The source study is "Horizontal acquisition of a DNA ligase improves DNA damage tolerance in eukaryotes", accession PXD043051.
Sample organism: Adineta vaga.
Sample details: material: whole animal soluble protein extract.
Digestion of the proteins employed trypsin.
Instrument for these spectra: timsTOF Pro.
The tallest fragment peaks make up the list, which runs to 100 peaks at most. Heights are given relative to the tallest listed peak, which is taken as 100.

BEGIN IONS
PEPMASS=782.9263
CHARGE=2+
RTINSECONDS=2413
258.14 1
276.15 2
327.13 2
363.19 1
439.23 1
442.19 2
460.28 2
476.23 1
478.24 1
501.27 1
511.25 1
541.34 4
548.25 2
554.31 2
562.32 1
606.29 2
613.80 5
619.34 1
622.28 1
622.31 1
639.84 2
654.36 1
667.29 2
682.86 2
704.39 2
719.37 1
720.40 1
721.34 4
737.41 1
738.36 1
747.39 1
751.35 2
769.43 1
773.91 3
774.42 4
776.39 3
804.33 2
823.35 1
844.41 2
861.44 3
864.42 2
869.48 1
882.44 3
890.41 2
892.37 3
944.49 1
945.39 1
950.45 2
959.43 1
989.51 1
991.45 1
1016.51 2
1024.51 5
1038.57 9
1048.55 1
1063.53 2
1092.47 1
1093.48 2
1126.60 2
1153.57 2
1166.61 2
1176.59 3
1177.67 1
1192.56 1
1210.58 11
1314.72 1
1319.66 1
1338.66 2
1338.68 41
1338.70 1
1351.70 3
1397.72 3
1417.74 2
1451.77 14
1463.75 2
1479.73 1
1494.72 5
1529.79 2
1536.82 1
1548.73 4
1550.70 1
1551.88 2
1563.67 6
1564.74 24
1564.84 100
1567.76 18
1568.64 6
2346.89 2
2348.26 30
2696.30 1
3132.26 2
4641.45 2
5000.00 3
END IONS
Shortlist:
1. ILKGEYC[+57.0215]LQAIEK [99%]
Molecular formula: C70H117N17O21S
Theoretical neutral mass: 1563.8331 Da
Precursor mass error: +3.2 ppm
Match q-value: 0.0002
Fragment ions:
1564.84 precursor
1338.68 y11
1451.77 y12
1210.58 y10
1024.51 y8
541.34 b5
774.42 precursor-NH3++
861.44 y7
1176.59 b10
773.91 precursor-H2O++
704.39 b6
864.42 b7
460.28 y4
844.41 y7-NH3
276.15 y2
1153.57 y9
1192.56 y10-H2O
258.14 y2-H2O